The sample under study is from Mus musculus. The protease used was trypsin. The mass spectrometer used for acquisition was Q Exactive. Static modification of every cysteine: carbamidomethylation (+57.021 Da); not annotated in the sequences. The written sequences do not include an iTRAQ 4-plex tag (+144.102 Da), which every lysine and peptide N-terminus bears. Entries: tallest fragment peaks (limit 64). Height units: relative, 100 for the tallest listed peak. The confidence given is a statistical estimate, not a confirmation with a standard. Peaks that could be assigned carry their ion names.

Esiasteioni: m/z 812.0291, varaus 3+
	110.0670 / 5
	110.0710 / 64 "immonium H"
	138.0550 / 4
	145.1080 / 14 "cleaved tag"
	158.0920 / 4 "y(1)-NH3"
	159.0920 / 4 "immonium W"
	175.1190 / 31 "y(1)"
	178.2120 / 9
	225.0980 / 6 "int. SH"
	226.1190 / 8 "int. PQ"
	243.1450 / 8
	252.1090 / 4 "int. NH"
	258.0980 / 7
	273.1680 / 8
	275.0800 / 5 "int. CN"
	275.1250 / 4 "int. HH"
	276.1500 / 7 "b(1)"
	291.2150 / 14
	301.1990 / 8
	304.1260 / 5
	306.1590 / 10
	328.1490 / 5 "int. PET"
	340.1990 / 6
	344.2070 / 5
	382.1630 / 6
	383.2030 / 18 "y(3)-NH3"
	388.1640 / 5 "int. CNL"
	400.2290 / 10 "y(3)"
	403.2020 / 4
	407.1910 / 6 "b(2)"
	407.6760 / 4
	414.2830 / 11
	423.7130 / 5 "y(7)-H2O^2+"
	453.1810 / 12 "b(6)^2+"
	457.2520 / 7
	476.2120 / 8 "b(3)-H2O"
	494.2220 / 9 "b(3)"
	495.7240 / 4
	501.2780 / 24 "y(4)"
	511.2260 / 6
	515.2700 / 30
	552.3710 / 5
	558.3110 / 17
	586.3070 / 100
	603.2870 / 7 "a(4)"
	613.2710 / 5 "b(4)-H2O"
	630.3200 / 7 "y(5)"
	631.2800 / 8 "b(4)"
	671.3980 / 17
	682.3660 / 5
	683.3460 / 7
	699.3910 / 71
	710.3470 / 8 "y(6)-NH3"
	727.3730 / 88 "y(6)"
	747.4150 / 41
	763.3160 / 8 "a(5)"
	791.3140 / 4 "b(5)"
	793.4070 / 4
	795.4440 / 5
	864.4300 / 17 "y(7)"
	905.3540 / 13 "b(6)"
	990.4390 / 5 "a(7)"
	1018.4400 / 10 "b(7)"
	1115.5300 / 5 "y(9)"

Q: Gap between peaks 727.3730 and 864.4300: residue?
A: Gap 137.0570: histidine (H), residue mass 137.0589.

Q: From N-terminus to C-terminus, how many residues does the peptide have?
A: It contains 18 residues.

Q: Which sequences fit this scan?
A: MMSHCNLWDNHHPETPQR, confident, 99%

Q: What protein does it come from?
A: Protein deacetylase HDAC6 (Hdac6, Q9Z2V5), residues 488 to 505.

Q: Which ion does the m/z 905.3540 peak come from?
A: The ion observed at m/z 905.3540 is b(6). It represents the first 6 residues (MMSHCN), charge 1+.

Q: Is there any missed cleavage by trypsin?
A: None present.

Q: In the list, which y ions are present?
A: y1, y3, y4, y5, y6, y7 and y9.